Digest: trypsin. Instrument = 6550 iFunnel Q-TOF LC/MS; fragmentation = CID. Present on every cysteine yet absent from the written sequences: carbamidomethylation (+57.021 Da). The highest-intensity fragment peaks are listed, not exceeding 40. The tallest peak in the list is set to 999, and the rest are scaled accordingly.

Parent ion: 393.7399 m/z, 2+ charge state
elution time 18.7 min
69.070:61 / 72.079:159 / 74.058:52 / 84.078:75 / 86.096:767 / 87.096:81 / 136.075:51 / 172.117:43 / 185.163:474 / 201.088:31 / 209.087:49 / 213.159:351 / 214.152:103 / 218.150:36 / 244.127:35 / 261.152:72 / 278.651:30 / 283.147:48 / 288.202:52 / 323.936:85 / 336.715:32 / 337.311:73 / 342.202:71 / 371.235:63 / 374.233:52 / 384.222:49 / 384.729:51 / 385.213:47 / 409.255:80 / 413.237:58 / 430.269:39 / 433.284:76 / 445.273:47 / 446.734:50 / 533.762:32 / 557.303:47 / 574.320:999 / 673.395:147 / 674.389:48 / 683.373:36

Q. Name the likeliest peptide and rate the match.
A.
- IVEAINK	95%

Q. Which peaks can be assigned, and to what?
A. 261.152 = y2 | 374.233 = y3 | 445.273 = y4 | 574.320 = y5 | 673.395 = y6 | 213.159 = b2 | 342.202 = b3 | 413.237 = b4 | 244.127 = y2-NH3 | 557.303 = y5-NH3 | 185.163 = a2 | 384.729 = parent-H2O^2 | 201.088 = internal-EA | 72.079 = imm(V) | 86.096 = imm(L/I)

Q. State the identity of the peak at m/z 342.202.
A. Identity of m/z 342.202: b3 - the first 3 residues (IVE), charge 1+.

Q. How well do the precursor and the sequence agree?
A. The expected m/z is 393.7396, making the error +0.7 ppm.

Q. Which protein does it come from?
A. Band 7 domain-containing protein (L484_001583, W9QC73, Morus notabilis), residues 222 to 228; number of other genes with the same peptide: 1.